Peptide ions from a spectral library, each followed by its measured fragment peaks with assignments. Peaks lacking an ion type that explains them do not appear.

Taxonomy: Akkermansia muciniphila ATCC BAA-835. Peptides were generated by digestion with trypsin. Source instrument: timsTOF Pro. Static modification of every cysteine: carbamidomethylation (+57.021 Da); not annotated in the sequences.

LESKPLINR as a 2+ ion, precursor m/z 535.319
  215.138=20 [a2]
  330.163=52 [b3]
  385.219=17 [y3-NH3]
  440.250=24 [b4-H2O]
  515.329=38 [y4]
  526.309=47 [p-H2O++]
  526.813=55 [p-NH3++]
  595.353=35 [y5-NH3]
  612.380=728 [y5]
  740.471=32 [y6]
  827.509=178 [y7]
  938.531=44 [y8-H2O]
  956.548=74 [y8]
  1069.634=999 [p]
Match probability: 0.99